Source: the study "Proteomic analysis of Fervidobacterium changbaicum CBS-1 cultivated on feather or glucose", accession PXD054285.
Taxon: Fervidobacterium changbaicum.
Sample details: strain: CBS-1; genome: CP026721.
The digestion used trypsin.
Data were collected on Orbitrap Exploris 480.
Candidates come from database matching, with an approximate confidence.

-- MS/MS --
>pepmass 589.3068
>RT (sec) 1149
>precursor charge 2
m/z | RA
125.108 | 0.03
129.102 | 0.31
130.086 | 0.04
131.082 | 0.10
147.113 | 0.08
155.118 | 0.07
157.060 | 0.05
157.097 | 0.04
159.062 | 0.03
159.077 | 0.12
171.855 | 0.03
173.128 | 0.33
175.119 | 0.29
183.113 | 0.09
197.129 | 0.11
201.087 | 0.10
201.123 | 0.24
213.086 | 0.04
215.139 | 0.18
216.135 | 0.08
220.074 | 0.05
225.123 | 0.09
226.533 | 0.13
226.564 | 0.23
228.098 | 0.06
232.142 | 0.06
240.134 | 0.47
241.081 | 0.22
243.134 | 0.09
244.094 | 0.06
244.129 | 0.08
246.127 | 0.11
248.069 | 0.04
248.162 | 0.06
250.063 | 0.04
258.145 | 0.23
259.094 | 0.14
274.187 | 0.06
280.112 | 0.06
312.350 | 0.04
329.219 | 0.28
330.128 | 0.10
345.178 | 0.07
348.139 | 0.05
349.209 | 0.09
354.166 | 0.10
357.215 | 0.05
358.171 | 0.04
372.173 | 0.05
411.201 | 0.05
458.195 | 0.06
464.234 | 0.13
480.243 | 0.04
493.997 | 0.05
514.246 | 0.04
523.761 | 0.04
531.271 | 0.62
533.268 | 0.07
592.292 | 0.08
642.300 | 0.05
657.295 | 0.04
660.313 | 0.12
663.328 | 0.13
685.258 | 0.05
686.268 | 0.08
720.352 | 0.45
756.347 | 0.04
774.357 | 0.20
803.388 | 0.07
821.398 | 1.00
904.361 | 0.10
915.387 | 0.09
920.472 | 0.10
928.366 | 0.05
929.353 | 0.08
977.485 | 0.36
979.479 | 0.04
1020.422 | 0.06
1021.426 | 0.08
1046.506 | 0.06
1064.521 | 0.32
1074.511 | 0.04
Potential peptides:
#1 LSGVTGAQDTTK (almost certain)
Mods: none; Molecular formula: C48H84N14O20; Mass error: +0.4 ppm; Protein: Carbohydrate family 9 binding domain-like (CBS1_04810, A0ABX5QRU5); Taxon: Fervidobacterium changbaicum; Observed mass: 1176.599 Da; Peptide ends: one end was not made by the enzyme
Explained peaks: [(129.102, "y1-H2O"), (130.086, "y1-NH3"), (131.082, "internal TG-CO"), (147.113, "y1"), (157.097, "internal GV"), (159.077, "internal TG"), (173.128, "a2"), (183.113, "b2-H2O"), (201.123, "b2"), (240.134, "b3-H2O"), (244.094, "internal QD"), (244.129, "internal SGV"), (248.162, "y2"), (258.145, "b3"), (329.219, "a4"), (345.178, "internal SGVT"), (349.209, "y3"), (357.215, "b4"), (358.171, "internal TGAQ"), (411.201, "y8++"), (464.234, "y4"), (480.243, "y10-H2O++"), (523.761, "y11-H2O++"), (592.292, "y5"), (663.328, "y6"), (720.352, "y7"), (803.388, "y8-H2O"), (821.398, "y8"), (920.472, "y9"), (977.485, "y10"), (1046.506, "y11-H2O"), (1064.521, "y11")]